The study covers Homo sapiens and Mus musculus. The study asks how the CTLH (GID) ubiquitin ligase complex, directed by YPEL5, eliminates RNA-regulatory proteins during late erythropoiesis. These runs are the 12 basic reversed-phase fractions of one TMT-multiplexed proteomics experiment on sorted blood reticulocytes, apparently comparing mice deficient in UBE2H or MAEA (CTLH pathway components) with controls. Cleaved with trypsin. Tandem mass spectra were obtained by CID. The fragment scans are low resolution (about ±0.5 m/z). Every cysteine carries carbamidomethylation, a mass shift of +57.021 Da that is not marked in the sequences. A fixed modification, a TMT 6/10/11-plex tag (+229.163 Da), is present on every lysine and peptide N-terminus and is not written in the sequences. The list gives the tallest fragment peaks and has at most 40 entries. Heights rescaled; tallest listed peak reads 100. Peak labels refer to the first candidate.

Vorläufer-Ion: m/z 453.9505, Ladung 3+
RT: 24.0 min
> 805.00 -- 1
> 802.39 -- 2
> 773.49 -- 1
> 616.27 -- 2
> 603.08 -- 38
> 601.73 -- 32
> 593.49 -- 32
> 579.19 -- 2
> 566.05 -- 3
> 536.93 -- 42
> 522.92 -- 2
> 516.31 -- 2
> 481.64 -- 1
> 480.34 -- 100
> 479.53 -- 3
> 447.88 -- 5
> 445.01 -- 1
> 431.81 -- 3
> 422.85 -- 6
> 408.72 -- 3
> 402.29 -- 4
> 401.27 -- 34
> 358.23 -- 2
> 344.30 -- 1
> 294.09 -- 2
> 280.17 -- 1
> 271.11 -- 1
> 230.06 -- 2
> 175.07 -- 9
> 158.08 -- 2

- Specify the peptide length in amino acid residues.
  8 residues in total.

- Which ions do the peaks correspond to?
  175.07 [y1], 401.27 [y3], 402.29 [y3 M+1], 422.85 [b4 2+], 480.34 [b5 2+], 516.31 [y4], 536.93 [b6 2+], 593.49 [b7 2+], 773.49 [y7]

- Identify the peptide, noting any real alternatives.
    KGAEDLLR	99%

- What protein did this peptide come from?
  Sorting nexin-15 (SNX15, Q9NRS6, Homo sapiens), residues 98 to 105; the same sequence is also encoded elsewhere (other genes: 1).

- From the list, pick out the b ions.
  b4, b5, b6 and b7.